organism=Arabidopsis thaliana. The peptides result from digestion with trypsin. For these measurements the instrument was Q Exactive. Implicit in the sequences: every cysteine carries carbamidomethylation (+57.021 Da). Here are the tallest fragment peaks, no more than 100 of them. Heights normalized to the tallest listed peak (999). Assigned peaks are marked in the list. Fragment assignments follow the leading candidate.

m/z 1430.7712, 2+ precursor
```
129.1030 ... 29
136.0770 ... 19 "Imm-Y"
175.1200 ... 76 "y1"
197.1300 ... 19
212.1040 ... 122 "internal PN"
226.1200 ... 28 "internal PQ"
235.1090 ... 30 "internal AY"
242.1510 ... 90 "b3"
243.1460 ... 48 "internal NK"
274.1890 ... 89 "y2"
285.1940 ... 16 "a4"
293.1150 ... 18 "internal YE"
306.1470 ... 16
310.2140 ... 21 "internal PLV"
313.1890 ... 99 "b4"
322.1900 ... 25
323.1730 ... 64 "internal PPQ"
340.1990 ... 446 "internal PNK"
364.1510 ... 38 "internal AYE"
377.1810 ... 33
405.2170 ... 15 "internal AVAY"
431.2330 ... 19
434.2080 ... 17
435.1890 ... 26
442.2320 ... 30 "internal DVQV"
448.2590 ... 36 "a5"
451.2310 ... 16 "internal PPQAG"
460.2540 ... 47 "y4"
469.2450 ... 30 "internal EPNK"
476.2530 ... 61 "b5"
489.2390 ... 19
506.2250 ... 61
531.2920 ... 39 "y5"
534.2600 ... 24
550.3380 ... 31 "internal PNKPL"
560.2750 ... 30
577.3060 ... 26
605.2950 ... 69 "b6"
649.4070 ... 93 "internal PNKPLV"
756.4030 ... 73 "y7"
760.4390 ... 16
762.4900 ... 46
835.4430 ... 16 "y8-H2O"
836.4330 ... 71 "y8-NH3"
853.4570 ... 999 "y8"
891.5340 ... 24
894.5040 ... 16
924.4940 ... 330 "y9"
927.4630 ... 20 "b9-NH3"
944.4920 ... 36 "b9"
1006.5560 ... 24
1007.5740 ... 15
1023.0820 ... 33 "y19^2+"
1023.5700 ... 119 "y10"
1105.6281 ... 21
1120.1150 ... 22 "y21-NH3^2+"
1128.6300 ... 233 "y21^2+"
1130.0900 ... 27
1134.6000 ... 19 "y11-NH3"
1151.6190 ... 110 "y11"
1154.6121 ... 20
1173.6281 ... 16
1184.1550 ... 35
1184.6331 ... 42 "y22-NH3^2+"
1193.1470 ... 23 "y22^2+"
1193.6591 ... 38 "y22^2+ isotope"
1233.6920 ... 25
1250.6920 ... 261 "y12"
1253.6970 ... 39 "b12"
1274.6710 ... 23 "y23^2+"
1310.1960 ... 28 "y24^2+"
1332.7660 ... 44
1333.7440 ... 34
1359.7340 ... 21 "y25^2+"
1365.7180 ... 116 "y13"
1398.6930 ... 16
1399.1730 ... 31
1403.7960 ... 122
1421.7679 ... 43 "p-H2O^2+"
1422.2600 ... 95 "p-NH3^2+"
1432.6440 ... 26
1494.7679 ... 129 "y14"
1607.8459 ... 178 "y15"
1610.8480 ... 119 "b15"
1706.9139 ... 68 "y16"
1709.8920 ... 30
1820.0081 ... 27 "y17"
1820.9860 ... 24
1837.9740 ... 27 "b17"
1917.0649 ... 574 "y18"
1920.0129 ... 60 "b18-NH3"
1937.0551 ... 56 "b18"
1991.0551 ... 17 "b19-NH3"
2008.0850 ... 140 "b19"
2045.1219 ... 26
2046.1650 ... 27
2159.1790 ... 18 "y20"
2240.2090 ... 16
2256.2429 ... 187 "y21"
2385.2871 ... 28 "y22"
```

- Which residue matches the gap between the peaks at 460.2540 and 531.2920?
  Observed difference: 71.0380. Matching residue: alanine (A). Residue mass: 71.0371.

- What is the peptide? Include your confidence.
  AAVAYEPNKPLVIEDVQVAPPQAGEVR
How sure: very strong, 99%

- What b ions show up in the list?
  b3, b4, b5, b6, b9, b12, b15, b17, b18 and b19.

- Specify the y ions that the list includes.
  y1, y2, y4, y5, y7, y8, y9, y10, y11, y12, y13, y14, y15, y16, y17, y18, y19, y20, y21, y22, y23, y24 and y25.

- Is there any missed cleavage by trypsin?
  Missed sites: 0.

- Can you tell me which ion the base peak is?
  m/z 853.4570 = y8; the last 8 residues (PPQAGEVR), charge 1+.